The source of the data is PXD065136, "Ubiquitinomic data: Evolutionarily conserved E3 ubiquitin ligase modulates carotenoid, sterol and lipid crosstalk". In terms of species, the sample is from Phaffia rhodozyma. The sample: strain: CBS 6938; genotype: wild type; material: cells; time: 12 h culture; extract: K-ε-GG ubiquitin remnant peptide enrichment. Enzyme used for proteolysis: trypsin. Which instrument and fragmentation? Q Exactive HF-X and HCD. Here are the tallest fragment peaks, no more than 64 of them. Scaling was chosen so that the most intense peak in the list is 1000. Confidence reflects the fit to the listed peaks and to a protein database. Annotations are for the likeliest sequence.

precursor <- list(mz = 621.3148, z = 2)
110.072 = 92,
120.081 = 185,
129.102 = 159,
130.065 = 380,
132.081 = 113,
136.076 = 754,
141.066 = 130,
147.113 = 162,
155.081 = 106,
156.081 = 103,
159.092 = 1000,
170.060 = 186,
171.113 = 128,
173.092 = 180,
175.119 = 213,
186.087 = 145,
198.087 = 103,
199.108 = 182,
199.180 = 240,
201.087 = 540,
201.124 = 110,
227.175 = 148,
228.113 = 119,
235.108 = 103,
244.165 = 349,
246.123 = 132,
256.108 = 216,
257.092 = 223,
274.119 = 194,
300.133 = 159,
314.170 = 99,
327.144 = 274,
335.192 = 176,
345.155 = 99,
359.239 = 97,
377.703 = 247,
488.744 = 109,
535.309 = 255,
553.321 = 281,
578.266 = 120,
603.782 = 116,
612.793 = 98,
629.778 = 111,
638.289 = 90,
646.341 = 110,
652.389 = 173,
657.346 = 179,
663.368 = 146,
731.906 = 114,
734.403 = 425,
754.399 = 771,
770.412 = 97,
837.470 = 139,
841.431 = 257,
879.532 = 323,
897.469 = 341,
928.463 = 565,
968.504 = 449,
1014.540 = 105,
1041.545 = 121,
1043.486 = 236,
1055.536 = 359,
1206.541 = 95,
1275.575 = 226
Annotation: 147.113 -> y1 | 335.192 -> y3 | 535.309 -> y5 | 663.368 -> y6 | 734.403 -> y7 | 897.469 -> y8 | 968.504 -> y9 | 1055.536 -> y10 | 274.119 -> b2 | 345.155 -> b3 | 129.102 -> y1-H2O | 646.341 -> y6-NH3 | 256.108 -> b2-H2O | 327.144 -> b3-H2O | 246.123 -> a2 | 612.793 -> prec-NH3++ | 136.076 -> imm(Y) | 159.092 -> imm(W)
Interpretation: WSAYAQSLTSK
Assignment confidence: 0.90
PTMs: none; Chemical formula: C56H84N14O18; Share of listed intensity explained: 38%; Bonds covered: 8 of 10; Neutral mass: 1240.615 Da
Probable co-eluting peptide: AEISSPPAWGAR [z=2] - 175.119 -> y1 | 201.087 -> b2 | 314.170 -> b3 | 657.346 -> y6 | 754.399 -> y7 | 841.431 -> y8 | 928.463 -> y9 | 1041.545 -> y10